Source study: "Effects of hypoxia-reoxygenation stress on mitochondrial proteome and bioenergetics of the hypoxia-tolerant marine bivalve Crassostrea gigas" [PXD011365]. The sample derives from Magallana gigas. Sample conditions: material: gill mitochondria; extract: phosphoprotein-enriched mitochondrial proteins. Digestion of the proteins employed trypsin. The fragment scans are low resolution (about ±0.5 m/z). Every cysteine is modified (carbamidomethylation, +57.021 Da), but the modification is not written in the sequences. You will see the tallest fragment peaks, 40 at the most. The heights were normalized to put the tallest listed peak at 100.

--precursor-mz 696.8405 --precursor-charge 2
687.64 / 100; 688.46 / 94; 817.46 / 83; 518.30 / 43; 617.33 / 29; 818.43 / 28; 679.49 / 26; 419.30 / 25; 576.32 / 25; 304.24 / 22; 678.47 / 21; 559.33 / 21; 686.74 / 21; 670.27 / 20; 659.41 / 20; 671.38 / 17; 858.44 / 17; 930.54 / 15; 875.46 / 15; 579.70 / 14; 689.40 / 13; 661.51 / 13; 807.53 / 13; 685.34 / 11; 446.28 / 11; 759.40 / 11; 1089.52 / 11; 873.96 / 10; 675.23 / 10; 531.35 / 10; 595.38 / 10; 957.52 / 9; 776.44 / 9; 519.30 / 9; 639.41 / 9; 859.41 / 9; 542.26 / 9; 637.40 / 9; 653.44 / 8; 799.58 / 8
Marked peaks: y2 (304.24), y3 (419.30), y4 (518.30), y5 (617.33), y7 (817.46), y8 (930.54), b5 (576.32), b7 (776.44), b8 (875.46), b10 (1089.52), b4-17 (446.28), b5-17 (559.33), b7-17 (759.40), b8-17 (858.44), b9-17 (957.52), precursor-18^2 (687.64), y4 iso1 (519.30), y7 iso1 (818.43), b8-17 iso1 (859.41)
Leading candidate: YANNLEAVVDER, 99%
Modified residues: none
Formula: C59H93N17O22
Error: -1.2 ppm
Matched intensity: 57%
Cleavages seen: 6 of 11
Stretches of unproven order: Y1-N4, E6-A7, E11-R12